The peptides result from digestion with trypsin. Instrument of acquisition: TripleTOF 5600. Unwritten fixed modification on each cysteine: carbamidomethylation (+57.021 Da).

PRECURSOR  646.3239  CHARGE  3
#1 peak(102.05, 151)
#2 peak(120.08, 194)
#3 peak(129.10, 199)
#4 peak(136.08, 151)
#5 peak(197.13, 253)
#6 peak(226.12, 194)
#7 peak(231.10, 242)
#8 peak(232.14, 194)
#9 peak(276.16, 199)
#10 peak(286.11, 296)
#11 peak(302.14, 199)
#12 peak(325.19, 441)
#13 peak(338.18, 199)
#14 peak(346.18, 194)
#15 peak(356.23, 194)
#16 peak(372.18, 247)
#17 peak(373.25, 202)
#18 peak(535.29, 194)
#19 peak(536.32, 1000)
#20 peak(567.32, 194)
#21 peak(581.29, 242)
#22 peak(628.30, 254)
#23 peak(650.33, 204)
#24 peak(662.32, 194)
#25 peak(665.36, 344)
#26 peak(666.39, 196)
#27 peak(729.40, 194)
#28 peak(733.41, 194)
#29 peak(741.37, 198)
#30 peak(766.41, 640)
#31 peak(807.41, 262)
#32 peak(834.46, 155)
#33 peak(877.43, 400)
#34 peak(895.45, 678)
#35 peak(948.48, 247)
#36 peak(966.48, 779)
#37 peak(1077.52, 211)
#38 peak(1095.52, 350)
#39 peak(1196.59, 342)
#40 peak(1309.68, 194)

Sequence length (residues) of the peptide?
Length: 17 residues.

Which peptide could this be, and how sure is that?
1. SSEPVQLTEAETEYVVR, 99%

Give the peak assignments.
373.25: y3 | 536.32: y4 | 665.36: y5 | 766.41: y6 | 895.45: y7 | 966.48: y8 | 1095.52: y9 | 1196.59: y10 | 1309.68: y11 | 628.30: b6 | 741.37: b7 | 356.23: y3-NH3 | 877.43: y7-H2O | 948.48: y8-H2O | 1077.52: y9-H2O | 286.11: b3-H2O | 197.13: internal-PV | 231.10: internal-TE | 102.05: E immonium | 136.08: Y immonium

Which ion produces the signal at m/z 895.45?
m/z 895.45 is labelled y7, which refers to the last 7 residues (ETEYVVR), charge 1+.

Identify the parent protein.
Coatomer subunit gamma (copg2, A0A8C1PBT3), residues 632 to 648; number of other genes with the same peptide: 6.

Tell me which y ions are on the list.
y3, y4, y5, y6, y7, y8, y9, y10 and y11.

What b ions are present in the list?
b6 and b7.